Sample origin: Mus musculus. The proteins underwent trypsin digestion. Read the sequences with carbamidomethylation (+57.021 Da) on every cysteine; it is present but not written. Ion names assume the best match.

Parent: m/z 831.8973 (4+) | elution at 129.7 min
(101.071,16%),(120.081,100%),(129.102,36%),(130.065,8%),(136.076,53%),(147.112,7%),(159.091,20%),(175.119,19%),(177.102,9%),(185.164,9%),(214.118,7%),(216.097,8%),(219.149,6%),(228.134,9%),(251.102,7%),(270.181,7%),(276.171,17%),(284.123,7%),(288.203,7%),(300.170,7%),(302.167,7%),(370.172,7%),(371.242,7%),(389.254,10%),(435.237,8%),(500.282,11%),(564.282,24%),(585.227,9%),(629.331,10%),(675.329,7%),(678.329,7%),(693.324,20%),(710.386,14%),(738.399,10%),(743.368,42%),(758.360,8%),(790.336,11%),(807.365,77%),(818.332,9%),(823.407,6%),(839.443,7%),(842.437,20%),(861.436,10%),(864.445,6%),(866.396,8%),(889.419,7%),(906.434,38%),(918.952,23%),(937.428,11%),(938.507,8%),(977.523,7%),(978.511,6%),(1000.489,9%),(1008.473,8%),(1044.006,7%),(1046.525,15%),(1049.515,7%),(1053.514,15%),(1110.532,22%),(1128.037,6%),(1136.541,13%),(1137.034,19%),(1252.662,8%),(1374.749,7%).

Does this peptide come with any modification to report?
Yes, record oxidation on M25.

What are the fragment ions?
[(175.12, "y1 +R"), (288.20, "y2 +I"), (435.24, "y3 +M[Oxidation]"), (564.28, "y4 +E"), (693.32, "y5 +E"), (807.37, "y6 +N"), (906.43, "y7 +V"), (1053.51, "y8 +F"), (1110.53, "y9 +G"), (276.17, "b2 +FK"), (389.25, "b3 +L"), (738.40, "b5 +WY"), (839.44, "b6 +T"), (938.51, "b7 +V"), (1252.66, "b10 +DKA"), (861.44, "b14++"), (918.95, "b15++ +D"), (1000.49, "b16++ +Y"), (1044.01, "b17++ +S"), (1136.54, "b19++ +QG"), (500.28, "y4-CH4SO"), (743.37, "y6-CH4SO"), (790.34, "y6-NH3"), (842.44, "y7-CH4SO"), (889.42, "y7-NH3"), (1046.53, "y9-CH4SO"), (371.24, "b3-H2O"), (1128.04, "b19-NH3++"), (214.12, "int. VN"), (216.10, "int. SQ"), (251.10, "int. YS"), (284.12, "int. APD"), (300.17, "int. LW"), (585.23, "int. PDAWD"), (101.07, "imm. Q"), (120.08, "imm. F"), (136.08, "imm. Y"), (159.09, "imm. W"), (1137.03, "b19++ isotope")]

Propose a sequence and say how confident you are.
FKLWYTVDKAPDAWDYSQGFVNEEM[Oxidation]IR 0.98

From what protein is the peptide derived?
NADH-cytochrome b5 reductase 3 (Cyb5r3, Q9DCN2), residues 233 to 259.

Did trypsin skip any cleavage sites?
2 missed, following K2 and K9.